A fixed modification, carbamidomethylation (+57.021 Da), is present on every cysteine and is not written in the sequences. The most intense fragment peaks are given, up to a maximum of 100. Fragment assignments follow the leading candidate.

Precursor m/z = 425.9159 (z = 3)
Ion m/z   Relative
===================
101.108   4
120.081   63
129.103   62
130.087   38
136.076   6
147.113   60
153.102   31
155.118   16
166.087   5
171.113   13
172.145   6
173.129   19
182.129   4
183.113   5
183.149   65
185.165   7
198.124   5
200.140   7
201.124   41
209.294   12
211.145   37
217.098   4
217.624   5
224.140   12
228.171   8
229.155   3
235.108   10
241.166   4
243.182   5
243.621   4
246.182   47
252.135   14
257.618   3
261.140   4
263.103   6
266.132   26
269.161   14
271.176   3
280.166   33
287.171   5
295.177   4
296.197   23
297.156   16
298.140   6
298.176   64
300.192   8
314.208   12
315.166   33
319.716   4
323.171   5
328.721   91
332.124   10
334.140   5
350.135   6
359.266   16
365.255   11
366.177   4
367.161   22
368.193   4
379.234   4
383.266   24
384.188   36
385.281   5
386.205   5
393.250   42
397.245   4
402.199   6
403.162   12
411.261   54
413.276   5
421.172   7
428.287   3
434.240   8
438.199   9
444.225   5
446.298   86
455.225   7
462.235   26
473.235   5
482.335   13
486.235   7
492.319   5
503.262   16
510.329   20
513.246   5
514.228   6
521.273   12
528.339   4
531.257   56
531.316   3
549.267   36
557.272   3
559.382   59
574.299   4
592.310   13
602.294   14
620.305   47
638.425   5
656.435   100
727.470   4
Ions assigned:
| m/z | ion |
|---|---|
| 147.113 | y1 +K |
| 246.182 | y2 +V |
| 359.266 | y3 +L |
| 446.298 | y4 +S |
| 559.382 | y5 +L |
| 656.435 | y6 +P |
| 328.721 | y6^2 |
| 727.470 | y7 +A |
| 200.140 | b2 +KA |
| 315.166 | b3 +D |
| 462.235 | b4 +F |
| 549.267 | b5 +S |
| 620.305 | b6 +A |
| 129.103 | y1-H2O |
| 130.087 | y1-NH3 |
| 228.171 | y2-H2O |
| 229.155 | y2-NH3 |
| 428.287 | y4-H2O |
| 638.425 | y6-H2O |
| 319.716 | y6-H2O^2 |
| 182.129 | b2-H2O |
| 183.113 | b2-NH3 |
| 297.156 | b3-H2O |
| 298.140 | b3-NH3 |
| 444.225 | b4-H2O |
| 531.257 | b5-H2O |
| 266.132 | b5-H2O^2 |
| 602.294 | b6-H2O |
| 101.108 | a1 |
| 172.145 | a2 |
| 287.171 | a3 |
| 434.240 | a4 |
| 521.273 | a5 |
| 592.310 | a6 |
| 173.129 | internal-LS-CO |
| 183.149 | internal-PL-CO |
| 201.124 | internal-LS |
| 211.145 | internal-PL |
| 217.098 | internal-FS-H2O |
| 235.108 | internal-FS |
| 263.103 | internal-DF |
| 280.166 | internal-PLS-H2O |
| 296.197 | internal-LSL-H2O |
| 298.176 | internal-PLS |
| 300.192 | internal-SLV |
| 314.208 | internal-LSL |
| 332.124 | internal-DFS-H2O |
| 334.140 | internal-ADF |
| 350.135 | internal-DFS |
| 411.261 | internal-PLSL |
| 413.276 | internal-LSLV |
| 421.172 | internal-ADFS |
| 510.329 | internal-PLSLV |
| 120.081 | imm F |
Best hit: KADFSAPLSLVK - 0.99
Calculated monoisotopic mass: 1274.7234 Da | Cleavages seen: 10 of 11 | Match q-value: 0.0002 | Species: Macrostomum lignano | Order not shown by the fragments: K1-A2

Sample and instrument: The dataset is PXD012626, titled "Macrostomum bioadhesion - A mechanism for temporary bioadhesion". Species: Macrostomum lignano. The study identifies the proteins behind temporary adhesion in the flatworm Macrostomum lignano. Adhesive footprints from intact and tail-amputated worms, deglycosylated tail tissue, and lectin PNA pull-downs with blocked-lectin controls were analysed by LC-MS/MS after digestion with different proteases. Digest: Lys-N. Precursors were fragmented using HCD; instrument: Q Exactive.